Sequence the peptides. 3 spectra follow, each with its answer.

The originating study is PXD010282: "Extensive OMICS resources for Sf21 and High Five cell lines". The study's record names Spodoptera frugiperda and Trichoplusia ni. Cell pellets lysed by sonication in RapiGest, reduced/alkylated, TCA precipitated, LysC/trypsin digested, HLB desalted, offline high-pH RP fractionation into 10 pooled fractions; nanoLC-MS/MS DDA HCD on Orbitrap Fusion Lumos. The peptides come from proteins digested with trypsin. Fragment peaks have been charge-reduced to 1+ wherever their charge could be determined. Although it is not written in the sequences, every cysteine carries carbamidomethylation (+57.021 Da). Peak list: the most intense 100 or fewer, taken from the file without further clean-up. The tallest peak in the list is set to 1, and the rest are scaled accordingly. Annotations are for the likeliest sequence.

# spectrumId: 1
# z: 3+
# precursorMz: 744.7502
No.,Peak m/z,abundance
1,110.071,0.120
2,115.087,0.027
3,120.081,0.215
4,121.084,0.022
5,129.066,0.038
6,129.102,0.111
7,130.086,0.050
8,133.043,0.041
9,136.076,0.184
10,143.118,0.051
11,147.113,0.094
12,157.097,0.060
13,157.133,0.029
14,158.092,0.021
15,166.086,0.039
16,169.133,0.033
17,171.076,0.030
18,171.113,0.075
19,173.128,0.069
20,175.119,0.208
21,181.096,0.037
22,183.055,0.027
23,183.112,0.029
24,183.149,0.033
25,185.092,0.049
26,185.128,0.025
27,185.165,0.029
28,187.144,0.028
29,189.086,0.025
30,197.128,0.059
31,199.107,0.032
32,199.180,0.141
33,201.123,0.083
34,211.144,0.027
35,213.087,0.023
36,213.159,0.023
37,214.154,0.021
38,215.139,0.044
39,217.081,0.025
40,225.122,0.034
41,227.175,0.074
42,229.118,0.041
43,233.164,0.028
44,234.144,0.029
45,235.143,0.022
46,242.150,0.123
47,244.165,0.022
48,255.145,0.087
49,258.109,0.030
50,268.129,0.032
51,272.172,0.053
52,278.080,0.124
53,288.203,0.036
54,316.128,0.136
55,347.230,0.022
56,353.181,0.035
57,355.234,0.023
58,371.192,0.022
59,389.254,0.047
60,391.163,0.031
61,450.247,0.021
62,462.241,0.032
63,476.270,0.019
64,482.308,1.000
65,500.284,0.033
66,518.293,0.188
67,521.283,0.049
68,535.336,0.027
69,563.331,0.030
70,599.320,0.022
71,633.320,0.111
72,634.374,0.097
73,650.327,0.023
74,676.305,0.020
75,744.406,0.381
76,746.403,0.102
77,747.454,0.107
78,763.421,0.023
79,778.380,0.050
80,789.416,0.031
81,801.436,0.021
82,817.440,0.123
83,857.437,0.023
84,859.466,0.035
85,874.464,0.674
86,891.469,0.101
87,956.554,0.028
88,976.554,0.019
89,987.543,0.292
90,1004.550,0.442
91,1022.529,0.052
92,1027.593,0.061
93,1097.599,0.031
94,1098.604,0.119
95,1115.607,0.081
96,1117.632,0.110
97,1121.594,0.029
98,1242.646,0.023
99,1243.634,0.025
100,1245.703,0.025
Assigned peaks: 175.119 y1, 288.203 y2, 389.254 y3, 518.293 y4, 633.320 y5, 746.403 y6, 817.440 y7, 874.464 y8, 987.543 y9, 1115.607 y10, 227.175 b2, 355.234 b3, 563.331 b5, 634.374 b6, 747.454 b7, 1004.550 b9, 1117.632 b10, 1245.703 b11, 158.092 y1-NH3, 500.284 y4-H2O, 857.437 y8-NH3, 1097.599 y10-H2O, 199.180 a2, 535.336 a5, 976.554 a9, 129.066 GA internal, 143.118 LG-CO internal, 157.133 AL-CO internal, 171.113 LG internal, 185.128 AL internal, 187.144 TI-CO internal, 197.128 TI-H2O internal, 201.123 LD-CO internal, 214.154 LQ-CO internal, 215.139 TI internal, 229.118 LD internal, 242.150 LQ internal, 258.109 QE internal, 353.181 LQE-H2O internal, 371.192 LQE internal, 450.247 LQAH internal, 110.071 imm H
Candidates:
- LLQAHALQELQLGALDETIR (0.99)

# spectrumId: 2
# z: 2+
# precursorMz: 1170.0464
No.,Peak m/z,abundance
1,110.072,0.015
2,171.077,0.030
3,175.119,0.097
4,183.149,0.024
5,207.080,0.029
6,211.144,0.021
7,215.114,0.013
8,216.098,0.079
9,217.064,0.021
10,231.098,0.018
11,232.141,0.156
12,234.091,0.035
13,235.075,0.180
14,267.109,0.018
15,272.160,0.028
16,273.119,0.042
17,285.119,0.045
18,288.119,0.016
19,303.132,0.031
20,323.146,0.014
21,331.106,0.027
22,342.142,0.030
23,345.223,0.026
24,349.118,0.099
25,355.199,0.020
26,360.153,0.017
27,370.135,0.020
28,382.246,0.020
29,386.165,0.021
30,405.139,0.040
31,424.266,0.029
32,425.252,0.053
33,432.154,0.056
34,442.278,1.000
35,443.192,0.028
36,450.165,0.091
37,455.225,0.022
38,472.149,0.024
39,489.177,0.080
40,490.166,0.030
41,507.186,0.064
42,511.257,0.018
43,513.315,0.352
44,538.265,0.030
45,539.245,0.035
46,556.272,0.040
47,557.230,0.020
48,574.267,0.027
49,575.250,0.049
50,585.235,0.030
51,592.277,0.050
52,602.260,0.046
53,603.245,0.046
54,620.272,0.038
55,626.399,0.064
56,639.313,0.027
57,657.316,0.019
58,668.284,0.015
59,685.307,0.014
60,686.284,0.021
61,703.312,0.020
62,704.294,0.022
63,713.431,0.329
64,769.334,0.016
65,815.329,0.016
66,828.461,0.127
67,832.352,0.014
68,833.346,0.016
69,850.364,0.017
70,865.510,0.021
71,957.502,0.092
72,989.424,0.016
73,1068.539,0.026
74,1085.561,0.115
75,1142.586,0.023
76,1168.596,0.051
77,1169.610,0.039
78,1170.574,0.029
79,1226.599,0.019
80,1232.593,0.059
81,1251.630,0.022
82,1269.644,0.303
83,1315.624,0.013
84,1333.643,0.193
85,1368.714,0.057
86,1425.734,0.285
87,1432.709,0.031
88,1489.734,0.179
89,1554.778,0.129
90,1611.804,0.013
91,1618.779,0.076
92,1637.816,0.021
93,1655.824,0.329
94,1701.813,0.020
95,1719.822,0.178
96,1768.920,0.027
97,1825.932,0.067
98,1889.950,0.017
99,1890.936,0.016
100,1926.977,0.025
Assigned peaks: 175.119 y1, 232.141 y2, 345.223 y3, 442.278 y4, 513.315 y5, 626.399 y6, 713.431 y7, 828.461 y8, 957.502 y9, 1085.561 y10, 1232.593 y11, 1333.643 y12, 1432.709 y13, 1489.734 y14, 1618.779 y15, 1719.822 y16, 235.075 b2, 349.118 b3, 450.165 b4, 507.186 b5, 620.272 b6, 850.364 b8, 215.114 y2-NH3, 424.266 y4-H2O, 425.252 y4-NH3, 1068.539 y10-NH3, 1168.596 y11-CH4SO, 1269.644 y12-CH4SO, 1315.624 y12-H2O, 1368.714 y13-CH4SO, 1425.734 y14-CH4SO, 1554.778 y15-CH4SO, 1655.824 y16-CH4SO, 1701.813 y16-H2O, 1768.920 y17-CH4SO, 1825.932 y18-CH4SO, 1926.977 y19-CH4SO, 171.077 b2-CH4SO, 217.064 b2-H2O, 285.119 b3-CH4SO, 331.106 b3-H2O, 386.165 b4-CH4SO, 432.154 b4-H2O, 443.192 b5-CH4SO, 489.177 b5-H2O, 490.166 b5-NH3, 556.272 b6-CH4SO, 602.260 b6-H2O, 603.245 b6-NH3, 703.312 b7-H2O, 704.294 b7-NH3, 832.352 b8-H2O, 989.424 b10-NH3, 207.080 a2, 592.277 a6, 183.149 PL-CO internal, 211.144 PL internal, 216.098 NT internal, 231.098 TE internal, 272.160 TGI internal, 273.119 NTG internal, 288.119 TEG internal, 303.132 SNT internal, 360.153 SNTG internal
Candidates:
- M(ox)SNTGITEGVTM(ox)QEDSLAPLGR (0.99)

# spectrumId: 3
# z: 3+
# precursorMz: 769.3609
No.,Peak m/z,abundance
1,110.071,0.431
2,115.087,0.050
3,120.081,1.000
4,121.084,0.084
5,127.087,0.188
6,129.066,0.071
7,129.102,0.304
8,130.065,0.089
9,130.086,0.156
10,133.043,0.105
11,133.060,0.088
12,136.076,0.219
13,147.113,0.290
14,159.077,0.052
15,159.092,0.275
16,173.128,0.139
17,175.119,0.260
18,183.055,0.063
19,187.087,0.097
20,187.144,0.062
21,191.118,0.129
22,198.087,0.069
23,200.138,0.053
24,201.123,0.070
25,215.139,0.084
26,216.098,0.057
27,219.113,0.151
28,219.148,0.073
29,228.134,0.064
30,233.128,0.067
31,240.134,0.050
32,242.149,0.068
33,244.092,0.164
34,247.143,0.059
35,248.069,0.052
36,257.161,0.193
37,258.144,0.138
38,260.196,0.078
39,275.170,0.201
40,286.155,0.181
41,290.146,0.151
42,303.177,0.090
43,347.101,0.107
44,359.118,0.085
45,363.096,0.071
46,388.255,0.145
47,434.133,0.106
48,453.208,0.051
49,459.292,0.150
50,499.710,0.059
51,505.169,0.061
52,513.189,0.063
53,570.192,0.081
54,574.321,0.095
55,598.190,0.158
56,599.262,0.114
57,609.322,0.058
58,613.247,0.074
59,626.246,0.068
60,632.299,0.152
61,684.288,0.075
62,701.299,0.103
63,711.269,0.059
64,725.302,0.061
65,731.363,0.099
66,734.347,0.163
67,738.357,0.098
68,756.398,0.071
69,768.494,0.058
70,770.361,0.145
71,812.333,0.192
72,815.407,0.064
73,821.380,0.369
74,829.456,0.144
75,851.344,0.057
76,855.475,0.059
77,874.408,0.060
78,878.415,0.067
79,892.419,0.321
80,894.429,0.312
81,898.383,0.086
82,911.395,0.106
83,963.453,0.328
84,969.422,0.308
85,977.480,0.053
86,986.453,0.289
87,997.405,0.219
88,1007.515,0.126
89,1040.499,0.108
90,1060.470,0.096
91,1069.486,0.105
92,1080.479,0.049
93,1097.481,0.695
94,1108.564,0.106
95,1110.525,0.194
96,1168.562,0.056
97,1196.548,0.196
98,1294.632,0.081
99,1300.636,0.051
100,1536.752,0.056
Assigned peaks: 147.113 y1, 275.170 y2, 388.255 y3, 459.292 y4, 574.321 y5, 734.347 y6, 821.380 y7, 892.419 y8, 963.453 y9, 1110.525 y10, 286.155 b2, 738.357 b6, 898.383 b7, 969.422 b8, 1097.481 b9, 1196.548 b10, 1080.479 b19 2+, 129.102 y1-H2O, 130.086 y1-NH3, 257.161 y2-H2O, 258.144 y2-NH3, 874.408 y8-H2O, 1069.486 a9, 1168.562 a10, 159.077 AS internal, 191.118 FA-CO internal, 200.138 QV-CO internal, 219.113 FA internal, 219.148 VF-CO internal, 228.134 QV internal, 242.149 LQ internal, 247.143 VF internal, 248.069 SC internal, 347.101 CDA internal, 363.096 SCD internal, 434.133 ASCD internal, 453.208 SVHE internal, 110.071 imm H, 120.081 imm F, 133.043 imm C(cam), 159.092 imm W, 121.084 imm F 13C
Candidates:
- VWSVHECAQVFAASCDALQK (0.99)